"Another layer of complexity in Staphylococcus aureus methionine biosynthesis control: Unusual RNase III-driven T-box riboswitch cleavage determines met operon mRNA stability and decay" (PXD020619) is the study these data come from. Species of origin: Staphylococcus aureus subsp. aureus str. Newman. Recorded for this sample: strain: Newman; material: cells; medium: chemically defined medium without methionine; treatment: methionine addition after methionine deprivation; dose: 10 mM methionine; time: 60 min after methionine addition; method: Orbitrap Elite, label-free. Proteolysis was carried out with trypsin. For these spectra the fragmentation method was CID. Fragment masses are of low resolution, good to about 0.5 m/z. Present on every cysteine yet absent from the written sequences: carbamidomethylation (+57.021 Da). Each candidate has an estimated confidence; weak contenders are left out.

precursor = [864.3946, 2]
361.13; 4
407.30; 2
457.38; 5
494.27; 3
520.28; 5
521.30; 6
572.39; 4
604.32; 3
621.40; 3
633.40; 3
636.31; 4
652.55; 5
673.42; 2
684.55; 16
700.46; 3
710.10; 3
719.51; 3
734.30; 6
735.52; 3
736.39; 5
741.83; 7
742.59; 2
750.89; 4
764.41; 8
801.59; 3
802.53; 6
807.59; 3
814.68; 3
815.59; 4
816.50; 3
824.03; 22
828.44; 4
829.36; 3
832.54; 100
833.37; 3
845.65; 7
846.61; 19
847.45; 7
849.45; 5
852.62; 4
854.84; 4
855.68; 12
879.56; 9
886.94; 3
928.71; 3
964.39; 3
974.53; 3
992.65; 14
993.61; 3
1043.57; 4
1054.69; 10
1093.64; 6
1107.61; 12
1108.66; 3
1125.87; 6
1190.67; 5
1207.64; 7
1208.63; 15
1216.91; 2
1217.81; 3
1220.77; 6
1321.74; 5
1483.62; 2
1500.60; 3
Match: NMDFLDIDKDM[Oxidation]AQR (99%)
Modified residues: oxidation on M11; Elemental formula: C71H114N20O26S2; Monoisotopic mass: 1726.7655 Da; Share of listed intensity explained: 54%; Cleavages seen: 9 of 13; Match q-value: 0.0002; Protein match: FeS assembly ATPase SufC (sufC, A0A0H3K7Q2); Location: 128-141; Organism: Staphylococcus aureus; Order taken from the database: M2-D3, M11-R14
Peak labels:
521.30 y4
636.31 y5
764.41 y6
879.56 y7
992.65 y8
1107.61 y9
1220.77 y10
684.55 y11++
807.59 y13++
361.13 b3
621.40 b5
736.39 b6
849.45 b7
964.39 b8
1207.64 b10
974.53 y8-H2O
604.32 b5-NH3
719.51 b6-NH3
832.54 b7-NH3
1190.67 b10-NH3
855.68 precursor-H2O++
833.37 b7-NH3 M+1
993.61 y8 M+1
1108.66 y9 M+1